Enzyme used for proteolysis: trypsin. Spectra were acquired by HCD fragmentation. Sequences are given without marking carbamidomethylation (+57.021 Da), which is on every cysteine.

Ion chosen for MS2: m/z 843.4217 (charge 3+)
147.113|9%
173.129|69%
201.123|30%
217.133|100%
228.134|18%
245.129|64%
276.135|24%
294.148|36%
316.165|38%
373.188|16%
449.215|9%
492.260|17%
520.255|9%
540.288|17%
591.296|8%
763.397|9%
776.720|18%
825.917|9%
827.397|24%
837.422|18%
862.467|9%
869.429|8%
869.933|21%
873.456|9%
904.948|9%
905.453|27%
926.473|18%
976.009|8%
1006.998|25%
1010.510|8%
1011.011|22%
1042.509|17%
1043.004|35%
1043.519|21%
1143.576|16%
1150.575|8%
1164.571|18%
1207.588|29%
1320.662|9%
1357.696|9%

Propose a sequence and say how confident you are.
{"TVPFAGFASSAATLGSHVATDFVM[Oxidation]K": "99%"}

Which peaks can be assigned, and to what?
147.113 y1 +K
294.148 y2 +M[Oxidation]
540.288 y4 +FV
827.397 y7 +ATD
926.473 y8 +V
1207.588 y11 +GSH
1320.662 y12 +L
825.917 y16(2+)
869.429 y17(2+) +S
904.948 y18(2+) +A
1006.998 y20(2+) +GF
1042.509 y21(2+) +A
1164.571 y23(2+) +PF
776.720 y23(3+)
201.123 b2 +TV
763.397 y7-64
862.467 y8-64
1143.576 y11-64
1010.510 y21-64(2+)
173.129 a2
837.422 precursor-18(3+)
217.133 PF-28 internal
245.129 PF internal
276.135 FAG internal
316.165 PFA internal
373.188 PFAG internal
520.255 PFAGF internal
591.296 PFAGFA internal
1043.004 y21(2+) M+1